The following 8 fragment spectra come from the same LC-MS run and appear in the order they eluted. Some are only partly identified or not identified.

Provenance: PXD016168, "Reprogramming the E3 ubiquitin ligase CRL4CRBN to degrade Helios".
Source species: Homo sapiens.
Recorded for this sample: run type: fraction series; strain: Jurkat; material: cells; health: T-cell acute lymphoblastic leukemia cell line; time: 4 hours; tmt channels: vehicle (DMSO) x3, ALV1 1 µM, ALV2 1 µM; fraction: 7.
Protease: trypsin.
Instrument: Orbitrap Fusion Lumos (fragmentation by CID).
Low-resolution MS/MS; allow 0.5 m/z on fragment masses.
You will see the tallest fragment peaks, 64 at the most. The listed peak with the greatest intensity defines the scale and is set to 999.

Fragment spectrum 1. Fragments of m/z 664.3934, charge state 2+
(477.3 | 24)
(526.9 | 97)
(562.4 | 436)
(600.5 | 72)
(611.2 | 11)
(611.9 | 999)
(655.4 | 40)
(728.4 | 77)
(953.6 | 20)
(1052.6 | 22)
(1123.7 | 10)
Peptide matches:
  [TMT6plex]-LASVPAGGAVAVS (prob. 90%)
Modifications: a TMT 6/10/11-plex tag on the N-terminus
Chemical formula: C56[13C]4H103N14[15N]O18
Monoisotopic mass: 1326.7710 Da
Mass error: +0.9 ppm
Taxon: Homo sapiens
Peak assignments:
m/z 526.9: b10^2
m/z 600.5: b4
m/z 655.4: parent-18^2
m/z 728.4: y9
m/z 953.6: b9
m/z 1052.6: b10
m/z 1123.7: b11

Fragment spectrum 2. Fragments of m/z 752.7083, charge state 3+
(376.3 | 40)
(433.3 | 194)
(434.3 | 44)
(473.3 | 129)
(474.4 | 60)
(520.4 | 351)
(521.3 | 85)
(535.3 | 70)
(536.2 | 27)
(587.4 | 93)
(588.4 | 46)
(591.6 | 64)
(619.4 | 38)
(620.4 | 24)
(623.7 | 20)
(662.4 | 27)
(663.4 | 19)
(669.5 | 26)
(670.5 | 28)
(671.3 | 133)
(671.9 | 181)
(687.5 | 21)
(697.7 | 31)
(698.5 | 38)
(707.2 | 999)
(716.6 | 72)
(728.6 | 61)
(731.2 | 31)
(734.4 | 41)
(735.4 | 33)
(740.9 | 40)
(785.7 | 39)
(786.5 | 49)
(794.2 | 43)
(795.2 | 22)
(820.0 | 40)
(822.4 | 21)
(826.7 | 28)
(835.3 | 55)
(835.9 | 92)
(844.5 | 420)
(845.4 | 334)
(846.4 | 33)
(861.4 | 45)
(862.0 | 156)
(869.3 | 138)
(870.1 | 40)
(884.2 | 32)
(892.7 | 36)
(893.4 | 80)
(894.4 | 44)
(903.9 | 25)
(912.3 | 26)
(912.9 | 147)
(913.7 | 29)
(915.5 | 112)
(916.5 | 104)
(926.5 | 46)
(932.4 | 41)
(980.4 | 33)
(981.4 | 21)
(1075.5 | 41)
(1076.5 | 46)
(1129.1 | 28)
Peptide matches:
  IEYEPLVAC[Carbamidomethyl]SSC[Carbamidomethyl]LDVSGK[TMT6plex] (prob. 99%)
Modifications: carbamidomethylation on C9, carbamidomethylation on C12 and a TMT 6/10/11-plex tag on K18
Chemical formula: C94[13C]4H159N22[15N]O33S2
Monoisotopic mass: 2255.1017 Da
Mass error: +0.6 ppm
Taxon: Homo sapiens
Peak assignments:
m/z 376.3: y1
m/z 433.3: y2
m/z 434.3: y2 isotope
m/z 520.4: y3
m/z 521.3: y3 isotope
m/z 535.3: b4
m/z 536.2: b4 isotope
m/z 619.4: y4
m/z 671.3: y10^2
m/z 707.2: y11^2
m/z 734.4: y5
m/z 844.5: b7
m/z 869.3: b15^2
m/z 915.5: b8
m/z 1075.5: b9

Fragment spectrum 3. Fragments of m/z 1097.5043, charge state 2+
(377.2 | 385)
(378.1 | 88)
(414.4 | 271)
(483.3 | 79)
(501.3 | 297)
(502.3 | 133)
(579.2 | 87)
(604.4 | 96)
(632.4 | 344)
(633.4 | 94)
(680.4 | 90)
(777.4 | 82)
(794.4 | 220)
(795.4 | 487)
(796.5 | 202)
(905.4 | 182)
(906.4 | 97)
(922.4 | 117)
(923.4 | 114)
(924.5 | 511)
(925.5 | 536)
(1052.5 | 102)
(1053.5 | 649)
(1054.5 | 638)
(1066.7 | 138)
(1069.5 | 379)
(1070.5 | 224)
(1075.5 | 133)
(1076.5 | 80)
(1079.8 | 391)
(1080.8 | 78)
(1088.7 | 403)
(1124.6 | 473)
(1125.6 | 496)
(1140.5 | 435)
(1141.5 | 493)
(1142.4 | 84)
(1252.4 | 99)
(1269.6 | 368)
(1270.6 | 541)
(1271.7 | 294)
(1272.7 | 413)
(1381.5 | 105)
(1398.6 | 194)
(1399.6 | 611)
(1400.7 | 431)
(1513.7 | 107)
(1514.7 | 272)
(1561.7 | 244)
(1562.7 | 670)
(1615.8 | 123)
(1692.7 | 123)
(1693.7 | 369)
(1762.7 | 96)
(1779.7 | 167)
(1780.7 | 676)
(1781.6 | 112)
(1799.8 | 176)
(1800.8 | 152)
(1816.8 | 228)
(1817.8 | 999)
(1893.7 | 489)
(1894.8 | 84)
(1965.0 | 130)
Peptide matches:
  [TMT6plex]-ALSMYEEAFQNTSDSDR via the M+1 peak (prob. 95%)
Modifications: a TMT 6/10/11-plex tag on the N-terminus
Chemical formula: C89[13C]4H142N23[15N]O35S
Monoisotopic mass: 2191.9895 Da
Taxon: Homo sapiens
Peak assignments:
m/z 377.2: y3
m/z 378.1: y3 isotope
m/z 414.4: b2
m/z 483.3: b3-18
m/z 501.3: b3
m/z 502.3: b3 isotope
m/z 579.2: y5
m/z 604.4: a4
m/z 632.4: b4
m/z 633.4: b4 isotope
m/z 680.4: y6
m/z 777.4: y7-17 or b5-18
m/z 794.4: y7
m/z 795.4: b5
m/z 796.5: b5 isotope
m/z 905.4: y8-17
m/z 922.4: y8
m/z 924.5: b6
m/z 1052.5: y9-17
m/z 1053.5: b7
m/z 1069.5: y9
m/z 1070.5: y9 isotope
m/z 1124.6: b8
m/z 1140.5: y10
m/z 1269.6: y11
m/z 1271.7: b9
m/z 1398.6: y12
m/z 1399.6: b10
m/z 1400.7: b10 isotope
m/z 1513.7: b11
m/z 1561.7: y13
m/z 1692.7: y14
m/z 1762.7: y15-17
m/z 1779.7: y15
m/z 1799.8: b14-17
m/z 1800.8: b14-17 isotope
m/z 1816.8: b14

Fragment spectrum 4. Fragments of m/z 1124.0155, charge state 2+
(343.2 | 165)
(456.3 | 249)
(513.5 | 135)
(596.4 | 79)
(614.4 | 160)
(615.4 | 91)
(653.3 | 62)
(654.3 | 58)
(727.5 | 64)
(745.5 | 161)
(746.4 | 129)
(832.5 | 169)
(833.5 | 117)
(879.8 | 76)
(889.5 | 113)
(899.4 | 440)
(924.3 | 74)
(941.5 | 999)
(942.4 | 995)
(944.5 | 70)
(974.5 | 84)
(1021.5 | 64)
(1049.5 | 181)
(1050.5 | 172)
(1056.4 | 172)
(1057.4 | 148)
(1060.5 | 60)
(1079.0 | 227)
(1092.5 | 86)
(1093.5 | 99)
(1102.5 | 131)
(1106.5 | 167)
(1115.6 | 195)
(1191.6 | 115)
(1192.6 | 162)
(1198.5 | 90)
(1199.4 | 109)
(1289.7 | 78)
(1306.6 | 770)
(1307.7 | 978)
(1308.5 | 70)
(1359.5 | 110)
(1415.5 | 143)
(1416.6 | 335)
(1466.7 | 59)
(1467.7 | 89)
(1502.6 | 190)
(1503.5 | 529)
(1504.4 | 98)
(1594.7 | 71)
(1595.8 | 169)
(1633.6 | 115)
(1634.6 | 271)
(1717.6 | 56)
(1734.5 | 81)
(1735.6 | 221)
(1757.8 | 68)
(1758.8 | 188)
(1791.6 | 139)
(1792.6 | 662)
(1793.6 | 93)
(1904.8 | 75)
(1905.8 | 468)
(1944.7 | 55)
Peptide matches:
  [TMT6plex]-LLGTMSGC[Carbamidomethyl]AADC[Carbamidomethyl]QYWER (prob. 99%)
Modifications: a TMT 6/10/11-plex tag on the N-terminus, carbamidomethylation on C8 and carbamidomethylation on C12
Chemical formula: C92[13C]4H148N25[15N]O30S3
Monoisotopic mass: 2246.0121 Da
Mass error: +1.9 ppm
Taxon: Homo sapiens
Peak assignments:
m/z 343.2: b1
m/z 456.3: b2
m/z 513.5: b3
m/z 596.4: b4-18
m/z 614.4: b4
m/z 653.3: y4
m/z 727.5: b5-18
m/z 745.5: b5
m/z 832.5: b6
m/z 833.5: b6 isotope
m/z 889.5: b7
m/z 924.3: y6-17
m/z 941.5: y6
m/z 1021.5: a8
m/z 1049.5: b8
m/z 1056.4: y7
m/z 1092.5: a9
m/z 1191.6: b10
m/z 1198.5: y9
m/z 1306.6: b11
m/z 1415.5: y11
m/z 1466.7: b12
m/z 1502.6: y12
m/z 1594.7: b13
m/z 1633.6: y13
m/z 1717.6: y14-17
m/z 1757.8: b14
m/z 1791.6: y15
m/z 1904.8: y16

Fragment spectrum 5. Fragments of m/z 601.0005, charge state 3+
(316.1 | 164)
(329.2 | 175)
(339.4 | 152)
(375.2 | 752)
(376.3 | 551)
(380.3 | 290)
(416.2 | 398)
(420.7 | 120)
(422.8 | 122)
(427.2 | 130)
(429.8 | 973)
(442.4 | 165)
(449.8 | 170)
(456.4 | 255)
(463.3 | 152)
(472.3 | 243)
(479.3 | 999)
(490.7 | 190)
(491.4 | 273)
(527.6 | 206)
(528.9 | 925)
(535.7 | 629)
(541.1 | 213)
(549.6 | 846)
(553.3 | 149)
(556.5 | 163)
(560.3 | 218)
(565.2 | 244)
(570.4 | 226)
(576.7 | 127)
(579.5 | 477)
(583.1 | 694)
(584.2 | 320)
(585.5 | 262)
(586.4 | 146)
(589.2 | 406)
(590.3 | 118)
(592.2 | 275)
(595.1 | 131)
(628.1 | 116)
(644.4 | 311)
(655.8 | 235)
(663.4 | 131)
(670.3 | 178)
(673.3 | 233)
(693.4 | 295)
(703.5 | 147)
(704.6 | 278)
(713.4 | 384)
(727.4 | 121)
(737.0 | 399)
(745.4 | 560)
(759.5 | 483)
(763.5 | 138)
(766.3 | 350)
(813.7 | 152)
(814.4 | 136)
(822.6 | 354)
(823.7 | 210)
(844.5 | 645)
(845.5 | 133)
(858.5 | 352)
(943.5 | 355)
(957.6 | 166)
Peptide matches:
  [TMT6plex]-AMGAAQVVVTDLSAT[Dehydrated]R (prob. 70%)
  [TMT6plex]-AMGAAQVVVTDLS[Dehydrated]ATR (prob. 10%)
The doubt is over which residue is modified.
Peak assignments (top candidate):
m/z 329.2: y3
m/z 416.2: y4
m/z 422.8: y8^2
m/z 472.3: y9^2
m/z 479.3: b8^2
m/z 528.9: b9^2
m/z 560.3: b4
m/z 579.5: b10^2
m/z 595.1: parent-18^3
m/z 644.4: y6
m/z 693.4: b12^2
m/z 727.4: y7-18
m/z 737.0: b13^2
m/z 745.4: y7
m/z 759.5: b6
m/z 763.5: b14-18^2
m/z 814.4: b15^2
m/z 844.5: y8
m/z 845.5: y8 isotope
m/z 858.5: b7
m/z 943.5: y9
m/z 957.6: b8

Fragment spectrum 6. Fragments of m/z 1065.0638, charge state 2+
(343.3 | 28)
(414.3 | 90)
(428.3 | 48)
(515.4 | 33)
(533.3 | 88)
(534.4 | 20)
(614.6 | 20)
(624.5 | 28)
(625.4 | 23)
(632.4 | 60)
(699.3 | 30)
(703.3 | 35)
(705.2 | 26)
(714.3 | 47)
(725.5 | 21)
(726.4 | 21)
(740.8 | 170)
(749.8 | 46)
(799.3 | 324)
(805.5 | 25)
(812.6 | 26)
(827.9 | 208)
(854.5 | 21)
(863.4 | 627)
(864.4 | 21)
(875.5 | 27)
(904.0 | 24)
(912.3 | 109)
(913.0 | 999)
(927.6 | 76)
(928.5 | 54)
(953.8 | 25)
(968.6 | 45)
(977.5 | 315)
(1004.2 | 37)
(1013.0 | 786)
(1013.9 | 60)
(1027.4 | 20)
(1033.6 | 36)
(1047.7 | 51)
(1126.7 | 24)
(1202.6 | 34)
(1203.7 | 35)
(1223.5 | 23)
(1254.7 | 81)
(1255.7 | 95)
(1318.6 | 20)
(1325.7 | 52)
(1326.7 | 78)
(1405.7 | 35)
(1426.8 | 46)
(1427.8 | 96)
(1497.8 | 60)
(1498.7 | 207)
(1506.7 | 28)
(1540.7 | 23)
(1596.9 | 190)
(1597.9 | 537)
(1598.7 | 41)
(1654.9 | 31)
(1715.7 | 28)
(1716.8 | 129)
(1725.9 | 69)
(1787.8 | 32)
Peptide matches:
  [TMT6plex]-LAPITSDPTEATAVGAVEAS (prob. 90%)
Modifications: a TMT 6/10/11-plex tag on the N-terminus
Chemical formula: C89[13C]4H154N21[15N]O34
Monoisotopic mass: 2128.1102 Da
Mass error: +1.3 ppm
Taxon: Homo sapiens
Peak assignments:
m/z 343.3: b1
m/z 414.3: b2
m/z 533.3: y6
m/z 534.4: y6 isotope
m/z 624.5: b4
m/z 632.4: y7
m/z 703.3: y8
m/z 725.5: b5
m/z 812.6: b6
m/z 875.5: y10
m/z 927.6: b7
m/z 928.5: b7 isotope
m/z 1202.6: y13
m/z 1254.7: b10
m/z 1325.7: b11
m/z 1426.8: b12
m/z 1497.8: b13
m/z 1596.9: b14

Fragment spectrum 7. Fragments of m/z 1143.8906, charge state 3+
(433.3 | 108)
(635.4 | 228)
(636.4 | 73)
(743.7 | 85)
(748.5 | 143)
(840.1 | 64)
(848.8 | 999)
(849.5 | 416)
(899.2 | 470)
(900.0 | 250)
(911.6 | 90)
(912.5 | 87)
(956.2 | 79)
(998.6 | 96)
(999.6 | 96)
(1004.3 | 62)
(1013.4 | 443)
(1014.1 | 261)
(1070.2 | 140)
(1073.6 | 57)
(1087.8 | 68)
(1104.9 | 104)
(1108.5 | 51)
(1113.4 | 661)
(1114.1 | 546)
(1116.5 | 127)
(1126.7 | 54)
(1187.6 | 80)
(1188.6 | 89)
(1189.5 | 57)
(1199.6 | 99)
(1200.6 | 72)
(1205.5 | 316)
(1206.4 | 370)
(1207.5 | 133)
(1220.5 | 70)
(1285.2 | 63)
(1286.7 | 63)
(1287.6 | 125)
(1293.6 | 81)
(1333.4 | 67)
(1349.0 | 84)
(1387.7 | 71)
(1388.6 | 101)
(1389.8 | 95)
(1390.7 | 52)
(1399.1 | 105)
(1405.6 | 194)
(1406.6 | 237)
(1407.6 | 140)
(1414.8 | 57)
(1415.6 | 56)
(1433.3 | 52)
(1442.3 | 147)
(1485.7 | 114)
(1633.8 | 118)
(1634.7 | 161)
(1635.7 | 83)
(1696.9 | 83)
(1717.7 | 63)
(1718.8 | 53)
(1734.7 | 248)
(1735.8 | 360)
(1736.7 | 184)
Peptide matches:
  TC[Carbamidomethyl]SLSGEQQDVSIDLTPLAQSGGSSYISDGK[TMT6plex] (prob. 90%)
Modifications: carbamidomethylation on C2 and a TMT 6/10/11-plex tag on K31
Chemical formula: C140[13C]4H234N37[15N]O56S
Monoisotopic mass: 3428.6456 Da
Mass error: +1.3 ppm
Taxon: Homo sapiens
Peak assignments:
m/z 433.3: y2
m/z 635.4: y4
m/z 636.4: y4 isotope
m/z 743.7: y13^2
m/z 748.5: y5
m/z 848.8: y15^2
m/z 899.2: y16^2
m/z 911.6: y6
m/z 998.6: y7
m/z 999.6: b19-18^2
m/z 1013.4: y18^2
m/z 1113.4: y20^2
m/z 1116.5: b21^2
m/z 1187.6: b11-18
m/z 1188.6: b11-17
m/z 1189.5: b11-17 isotope
m/z 1199.6: y10
m/z 1200.6: y10 isotope
m/z 1205.5: b11
m/z 1286.7: y11
m/z 1387.7: b13-18
m/z 1388.6: b13-17
m/z 1405.6: b13
m/z 1414.8: y12
m/z 1415.6: y12 isotope
m/z 1485.7: y13
m/z 1633.8: b15
m/z 1717.7: b16-17
m/z 1718.8: b16-17 isotope
m/z 1734.7: b16

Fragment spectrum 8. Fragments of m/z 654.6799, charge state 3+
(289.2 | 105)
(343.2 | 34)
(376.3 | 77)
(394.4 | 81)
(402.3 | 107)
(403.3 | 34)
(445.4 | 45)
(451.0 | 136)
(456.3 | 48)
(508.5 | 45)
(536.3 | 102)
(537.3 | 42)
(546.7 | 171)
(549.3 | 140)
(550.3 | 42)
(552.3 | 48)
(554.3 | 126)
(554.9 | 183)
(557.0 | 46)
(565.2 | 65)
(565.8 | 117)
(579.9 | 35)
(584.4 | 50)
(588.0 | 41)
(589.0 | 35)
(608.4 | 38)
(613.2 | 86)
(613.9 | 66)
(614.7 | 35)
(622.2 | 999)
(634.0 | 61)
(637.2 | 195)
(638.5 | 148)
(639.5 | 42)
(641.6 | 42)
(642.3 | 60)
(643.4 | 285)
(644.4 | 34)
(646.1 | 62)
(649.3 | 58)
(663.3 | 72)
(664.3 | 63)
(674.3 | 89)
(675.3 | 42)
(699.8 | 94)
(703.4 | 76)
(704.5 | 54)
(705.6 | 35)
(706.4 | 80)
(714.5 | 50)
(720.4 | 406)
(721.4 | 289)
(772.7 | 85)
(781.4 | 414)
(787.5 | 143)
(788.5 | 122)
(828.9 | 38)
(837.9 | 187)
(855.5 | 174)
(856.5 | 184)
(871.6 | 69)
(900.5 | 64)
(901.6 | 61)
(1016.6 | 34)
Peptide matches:
  [TMT6plex]-N[Deamidated]NSELLNNLGNFINR (prob. 60%)
  [TMT6plex]-NN[Deamidated]SELLNNLGNFINR (prob. 30%)
  [TMT6plex]-NNSELLN[Deamidated]NLGNFINR (prob. 5%)
The doubt is over which residue is modified.
Taxon: Homo sapiens
Peak assignments (top candidate):
m/z 289.2: y2
m/z 402.3: y3
m/z 403.3: y3 isotope
m/z 508.5: b7^2
m/z 549.3: y4
m/z 550.3: y4 isotope
m/z 588.0: y10^2
m/z 622.2: b9^2
m/z 663.3: y5
m/z 703.4: y6-17
m/z 720.4: y6
m/z 837.9: b13^2